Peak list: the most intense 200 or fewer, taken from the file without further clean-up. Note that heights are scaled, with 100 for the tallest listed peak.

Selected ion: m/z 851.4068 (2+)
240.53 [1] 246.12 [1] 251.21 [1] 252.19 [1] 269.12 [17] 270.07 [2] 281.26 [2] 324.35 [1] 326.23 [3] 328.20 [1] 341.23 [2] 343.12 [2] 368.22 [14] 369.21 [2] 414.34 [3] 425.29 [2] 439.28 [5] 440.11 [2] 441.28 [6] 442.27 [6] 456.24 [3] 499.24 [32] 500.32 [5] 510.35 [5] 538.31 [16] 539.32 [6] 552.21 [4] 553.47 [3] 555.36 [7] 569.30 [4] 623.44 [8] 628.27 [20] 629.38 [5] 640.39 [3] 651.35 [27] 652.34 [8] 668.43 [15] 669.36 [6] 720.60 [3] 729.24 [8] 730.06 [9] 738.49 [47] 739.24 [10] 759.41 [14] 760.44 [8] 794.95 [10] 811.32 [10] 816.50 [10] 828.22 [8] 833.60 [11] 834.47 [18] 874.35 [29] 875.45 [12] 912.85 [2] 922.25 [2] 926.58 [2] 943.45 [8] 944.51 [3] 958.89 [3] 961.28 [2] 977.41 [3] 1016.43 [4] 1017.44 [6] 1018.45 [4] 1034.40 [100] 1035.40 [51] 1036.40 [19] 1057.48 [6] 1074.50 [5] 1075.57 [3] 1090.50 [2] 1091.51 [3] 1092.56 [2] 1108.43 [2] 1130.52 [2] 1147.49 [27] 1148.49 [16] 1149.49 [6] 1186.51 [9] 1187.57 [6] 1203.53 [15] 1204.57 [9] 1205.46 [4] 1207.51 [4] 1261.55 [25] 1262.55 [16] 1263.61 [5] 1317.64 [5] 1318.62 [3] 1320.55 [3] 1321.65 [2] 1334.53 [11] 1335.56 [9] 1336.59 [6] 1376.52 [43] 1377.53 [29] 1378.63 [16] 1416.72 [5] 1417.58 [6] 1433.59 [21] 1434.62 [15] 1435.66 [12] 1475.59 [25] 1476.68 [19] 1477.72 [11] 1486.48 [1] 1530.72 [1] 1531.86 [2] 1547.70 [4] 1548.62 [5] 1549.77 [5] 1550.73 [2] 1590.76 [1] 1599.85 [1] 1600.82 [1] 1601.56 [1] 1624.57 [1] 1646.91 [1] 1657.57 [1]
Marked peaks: y2 269.12; y3 368.22; y4 499.24; y5 628.27; y6 759.41; y7 874.35; y8 1034.40; y9 1147.49; y10 1261.55; y11 1376.52; y12 1475.59; y12(2+) 738.49; y13(2+) 794.95; b3 326.23; b4 441.28; b5 555.36; b6 668.43; b8 943.45; b9 1074.50; b10 1203.53; b11 1334.53; b12 1433.59; b13 1547.70; y8-H2O 1016.43; y8-NH3 1017.44; y9-NH3 1130.52; y12-H2O(2+) 729.24; b5-NH3 538.31; b6-NH3 651.35; b7-NH3 811.32; b9-NH3 1057.48; b10-NH3 1186.51; b11-NH3 1317.64; b12-NH3 1416.72; a6 640.39; y3 13C 369.21; y4 13C 500.32; b5-NH3 13C 539.32; y5 13C 629.38; b6-NH3 13C 652.34; b6 13C 669.36; y6 13C 760.44; y7 13C 875.45; b8 13C 944.51; y8-NH3 13C 1018.45; y8 13C 1035.40; b9 13C 1075.57; y9 13C 1148.49; b10-NH3 13C 1187.57; b10 13C 1204.57; y10 13C 1262.55; b11-NH3 13C 1318.62; b11 13C 1335.56; y11 13C 1377.53; b12-NH3 13C 1417.58; b12 13C 1434.62; y12 13C 1476.68
Ranked matches:
* ILVDNLC[+57.0215]DMEMVNK[+8.0142] 0.99
Modifications: carbamidomethylation on C7 and a heavy SILAC label on K14
Molecular formula: C64[13C]6H120N16[15N]2O24S3
Theoretical neutral mass: 1700.8027 Da
Intensity explained: 76%
Cleavages seen: 13 of 13
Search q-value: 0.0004
Source protein: Protein phosphatase 1 regulatory subunit 12A (PPP1R12A, O14974)
Location: 250-263
Taxon: Homo sapiens
Order not shown by the fragments: none

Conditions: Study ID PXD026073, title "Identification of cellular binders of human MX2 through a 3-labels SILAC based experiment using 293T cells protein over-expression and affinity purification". The material is from Homo sapiens. The sample: strain: 293T; material: cell lysate; extract: streptavidin affinity purification. The sample was digested using trypsin. Instrument of acquisition: LTQ Orbitrap Velos. The fragment scans are low resolution (about ±0.5 m/z).